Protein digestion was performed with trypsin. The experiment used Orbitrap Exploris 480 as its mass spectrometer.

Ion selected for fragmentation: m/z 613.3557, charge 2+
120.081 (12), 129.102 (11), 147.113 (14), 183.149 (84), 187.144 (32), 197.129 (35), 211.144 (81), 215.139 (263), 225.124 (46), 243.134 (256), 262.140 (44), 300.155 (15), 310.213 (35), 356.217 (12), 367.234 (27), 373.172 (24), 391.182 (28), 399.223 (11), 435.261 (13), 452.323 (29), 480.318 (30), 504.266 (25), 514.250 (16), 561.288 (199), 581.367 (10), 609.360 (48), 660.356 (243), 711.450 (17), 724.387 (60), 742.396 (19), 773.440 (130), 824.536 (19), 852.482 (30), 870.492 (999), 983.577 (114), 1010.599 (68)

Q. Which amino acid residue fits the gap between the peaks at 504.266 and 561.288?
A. The gap is 57.022, which matches glycine (G), residue mass 57.021.

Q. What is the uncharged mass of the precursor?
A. Multiplying (m/z − 1.00728) by 2 gives a neutral mass of 1224.697 Da.

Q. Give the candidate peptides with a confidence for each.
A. ELLPLVGLEDK
Reliability: 0.99

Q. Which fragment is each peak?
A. [(870.49, "y8"), (215.14, "a2"), (243.13, "b2"), (660.36, "y6"), (561.29, "y5"), (773.44, "y7"), (983.58, "y9"), (183.15, "LP-CO internal"), (211.14, "LP internal"), (609.36, "PLVGLE internal"), (225.12, "b2-H2O"), (262.14, "y2"), (310.21, "PLV internal"), (852.48, "y8-H2O"), (480.32, "PLVGL internal"), (391.18, "y3"), (367.23, "PLVG internal"), (504.27, "y4"), (373.17, "y3-H2O"), (300.16, "GLE internal"), (147.11, "y1"), (435.26, "b4-H2O"), (356.22, "b3"), (129.10, "y1-H2O"), (399.22, "VGLE internal")]

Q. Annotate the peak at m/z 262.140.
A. m/z 262.140 represents y2, namely the last 2 residues (DK), charge 1+.

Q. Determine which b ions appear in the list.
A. b2 and b3.

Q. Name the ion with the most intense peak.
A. The annotation at m/z 870.492 is y8, which stands for the last 8 residues (PLVGLEDK), charge 1+.